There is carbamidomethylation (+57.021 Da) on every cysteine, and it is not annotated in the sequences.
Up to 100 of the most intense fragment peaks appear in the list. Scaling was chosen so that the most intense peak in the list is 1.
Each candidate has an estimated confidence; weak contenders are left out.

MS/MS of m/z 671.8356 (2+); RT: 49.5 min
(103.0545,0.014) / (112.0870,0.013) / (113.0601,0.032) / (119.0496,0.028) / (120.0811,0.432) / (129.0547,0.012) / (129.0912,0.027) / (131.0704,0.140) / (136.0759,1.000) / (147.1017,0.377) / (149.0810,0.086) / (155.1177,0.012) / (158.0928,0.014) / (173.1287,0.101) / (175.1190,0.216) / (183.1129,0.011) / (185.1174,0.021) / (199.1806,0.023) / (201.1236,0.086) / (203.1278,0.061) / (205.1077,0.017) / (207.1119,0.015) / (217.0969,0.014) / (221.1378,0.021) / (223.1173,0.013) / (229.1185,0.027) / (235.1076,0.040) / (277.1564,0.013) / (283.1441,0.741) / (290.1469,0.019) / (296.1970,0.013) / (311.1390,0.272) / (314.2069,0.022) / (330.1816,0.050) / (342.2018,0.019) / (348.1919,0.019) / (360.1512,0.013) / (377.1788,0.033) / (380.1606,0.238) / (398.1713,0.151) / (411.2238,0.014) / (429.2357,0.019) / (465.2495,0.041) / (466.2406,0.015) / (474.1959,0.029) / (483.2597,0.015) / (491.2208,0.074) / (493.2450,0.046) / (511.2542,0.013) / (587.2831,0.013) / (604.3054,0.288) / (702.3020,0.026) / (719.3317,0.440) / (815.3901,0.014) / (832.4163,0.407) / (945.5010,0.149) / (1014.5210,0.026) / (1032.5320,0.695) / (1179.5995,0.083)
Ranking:
1. YFSLIDLNSDR	high
Mods: none
Chemical formula: C60H91N15O20
Theoretical neutral mass: 1341.6565 Da
Explained intensity: 86%
Backbone bonds with an ion: 10 of 10
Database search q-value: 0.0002
Observed mass: 1341.657 Da
Termini: one end was not made by the enzyme
Peak labels:
112.0870: immonium R-NH3
120.0811: immonium F
136.0759: immonium Y
158.0928: y1-NH3
173.1287: int SL-CO
175.1190: y1
183.1129: int SL-H2O
201.1236: int SL
207.1119: int FS-CO
217.0969: int FS-H2O
229.1185: int ID
235.1076: int FS
283.1441: a2
290.1469: y2
296.1970: int SLI-H2O
311.1390: b2
314.2069: int SLI
330.1816: int FSL-H2O
342.2018: int LID
348.1919: int FSL
360.1512: y3-NH3
377.1788: y3
380.1606: b3-H2O
398.1713: b3
429.2357: int SLID
474.1959: y4-NH3
483.2597: a4
491.2208: y4
493.2450: b4-H2O
511.2542: b4
587.2831: y5-NH3
604.3054: y5
702.3020: y6-NH3
719.3317: y6
815.3901: y7-NH3
832.4163: y7
945.5010: y8
1014.5210: y9-H2O
1032.5320: y9
1179.5995: y10

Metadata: Proteins were proteolysed with trypsin. Recorded with HCD fragmentation (instrument: Q Exactive HF).